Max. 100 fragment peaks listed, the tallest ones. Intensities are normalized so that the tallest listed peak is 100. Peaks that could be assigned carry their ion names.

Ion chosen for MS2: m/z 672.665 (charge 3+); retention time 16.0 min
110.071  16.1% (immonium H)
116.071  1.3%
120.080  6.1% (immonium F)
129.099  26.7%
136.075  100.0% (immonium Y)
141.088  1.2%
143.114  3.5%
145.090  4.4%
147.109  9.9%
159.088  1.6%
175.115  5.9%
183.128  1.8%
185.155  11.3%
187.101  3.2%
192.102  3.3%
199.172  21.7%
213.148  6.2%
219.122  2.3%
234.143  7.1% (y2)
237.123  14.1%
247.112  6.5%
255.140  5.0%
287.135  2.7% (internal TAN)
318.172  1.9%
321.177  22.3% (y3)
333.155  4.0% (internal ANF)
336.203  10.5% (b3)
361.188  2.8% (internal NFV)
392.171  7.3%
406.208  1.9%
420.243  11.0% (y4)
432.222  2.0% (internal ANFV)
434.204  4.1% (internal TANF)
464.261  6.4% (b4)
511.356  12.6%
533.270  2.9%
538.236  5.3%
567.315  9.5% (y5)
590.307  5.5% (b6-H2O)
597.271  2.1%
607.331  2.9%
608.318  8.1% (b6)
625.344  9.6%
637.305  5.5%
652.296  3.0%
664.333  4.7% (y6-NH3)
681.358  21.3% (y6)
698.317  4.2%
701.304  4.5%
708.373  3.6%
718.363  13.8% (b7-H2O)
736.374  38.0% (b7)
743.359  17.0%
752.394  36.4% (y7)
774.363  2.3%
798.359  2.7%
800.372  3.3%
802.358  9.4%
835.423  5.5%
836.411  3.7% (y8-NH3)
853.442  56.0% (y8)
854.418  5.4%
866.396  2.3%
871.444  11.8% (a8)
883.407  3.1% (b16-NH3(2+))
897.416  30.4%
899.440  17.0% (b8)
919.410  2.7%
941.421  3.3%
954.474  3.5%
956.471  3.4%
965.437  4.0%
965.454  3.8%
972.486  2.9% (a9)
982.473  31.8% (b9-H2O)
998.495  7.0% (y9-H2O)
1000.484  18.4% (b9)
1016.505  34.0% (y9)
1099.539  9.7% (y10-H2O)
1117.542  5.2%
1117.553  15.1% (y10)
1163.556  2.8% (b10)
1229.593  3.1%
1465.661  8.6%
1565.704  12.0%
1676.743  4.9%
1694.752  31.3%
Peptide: VVHQGSQYTYTANFVSSK
Chance of being right: 99%
Modified residues: none
Intensity explained: 60%
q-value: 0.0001
Order not fixed by the main ion series: V1-H3, G5-S6, S17-K18

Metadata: The protein sample was treated with trypsin for digestion.